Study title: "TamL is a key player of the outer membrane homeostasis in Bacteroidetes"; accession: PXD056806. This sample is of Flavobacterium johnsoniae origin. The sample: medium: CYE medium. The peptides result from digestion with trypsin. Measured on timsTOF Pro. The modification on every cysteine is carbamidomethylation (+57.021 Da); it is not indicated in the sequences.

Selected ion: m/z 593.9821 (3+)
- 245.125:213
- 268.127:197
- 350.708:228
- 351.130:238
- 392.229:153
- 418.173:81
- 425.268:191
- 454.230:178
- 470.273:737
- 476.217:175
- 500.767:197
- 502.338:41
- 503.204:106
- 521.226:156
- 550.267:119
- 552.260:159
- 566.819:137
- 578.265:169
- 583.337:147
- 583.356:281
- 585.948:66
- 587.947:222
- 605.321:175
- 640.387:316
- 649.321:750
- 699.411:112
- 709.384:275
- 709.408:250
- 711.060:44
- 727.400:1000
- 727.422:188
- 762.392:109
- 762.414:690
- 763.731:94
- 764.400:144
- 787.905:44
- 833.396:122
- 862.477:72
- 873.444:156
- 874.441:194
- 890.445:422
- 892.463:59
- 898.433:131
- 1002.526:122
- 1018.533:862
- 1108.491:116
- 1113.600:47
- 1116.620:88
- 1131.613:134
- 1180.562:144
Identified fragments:
- 727.400: b7
- 1018.533: b9
- 649.321: y5
- 470.273: b4
- 762.414: y6
- 890.445: y7
- 640.387: b6
- 583.356: b5
- 709.408: b7-H2O
- 268.127: y4-NH3 2+
- 500.767: b9-H2O 2+
- 552.260: y4
- 873.444: b8-NH3
- 1180.562: y10-NH3
- 1131.613: b10
- 699.411: a7
- 1113.600: b10-H2O
Match: RAELIGSYQLPFEEK (prob. 99%)
Modifications: none; Molecular formula: C81H126N20O25; Mass error: +2.3 ppm; Cleavages seen: 8 of 14; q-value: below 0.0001; Protein: Outer membrane receptor for ferrienterochelin and colicins (SAMN05444388_108106, A0A1M5RDD6); Species: Flavobacterium johnsoniae; Order not fixed by the main ion series: R1-L4, F12-K15